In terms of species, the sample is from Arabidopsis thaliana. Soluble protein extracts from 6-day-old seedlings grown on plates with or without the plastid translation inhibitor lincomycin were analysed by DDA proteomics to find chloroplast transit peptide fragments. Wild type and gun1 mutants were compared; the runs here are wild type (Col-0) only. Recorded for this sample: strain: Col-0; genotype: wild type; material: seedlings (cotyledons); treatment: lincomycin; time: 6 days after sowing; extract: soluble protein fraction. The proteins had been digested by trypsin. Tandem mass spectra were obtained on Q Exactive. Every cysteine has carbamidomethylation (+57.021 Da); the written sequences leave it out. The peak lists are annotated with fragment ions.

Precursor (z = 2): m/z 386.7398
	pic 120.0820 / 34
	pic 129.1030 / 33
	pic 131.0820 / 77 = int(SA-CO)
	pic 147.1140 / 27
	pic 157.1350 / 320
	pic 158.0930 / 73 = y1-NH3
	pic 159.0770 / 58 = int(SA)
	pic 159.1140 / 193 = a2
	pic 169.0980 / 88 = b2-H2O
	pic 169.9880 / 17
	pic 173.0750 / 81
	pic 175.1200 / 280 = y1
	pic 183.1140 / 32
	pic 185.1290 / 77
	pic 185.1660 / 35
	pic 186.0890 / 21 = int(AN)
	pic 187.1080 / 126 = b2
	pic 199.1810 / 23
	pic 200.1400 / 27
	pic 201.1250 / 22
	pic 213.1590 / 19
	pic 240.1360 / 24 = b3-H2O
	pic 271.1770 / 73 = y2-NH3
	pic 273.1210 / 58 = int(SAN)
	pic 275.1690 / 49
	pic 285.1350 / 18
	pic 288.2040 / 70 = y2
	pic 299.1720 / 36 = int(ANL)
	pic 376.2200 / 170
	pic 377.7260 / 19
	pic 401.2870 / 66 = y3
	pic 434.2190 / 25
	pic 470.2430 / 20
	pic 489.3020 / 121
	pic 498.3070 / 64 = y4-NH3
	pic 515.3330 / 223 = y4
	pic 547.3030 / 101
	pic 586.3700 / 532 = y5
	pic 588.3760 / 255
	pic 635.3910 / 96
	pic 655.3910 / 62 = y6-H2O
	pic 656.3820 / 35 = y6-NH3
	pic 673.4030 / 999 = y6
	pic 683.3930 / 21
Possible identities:
#1 VSANLIR, 0.99
PTMs: none; Formula: C33H61N11O10; Precursor mass error: +6.2 ppm; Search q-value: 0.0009; Observed mass: 771.465 Da; Residues the ladder does not order: none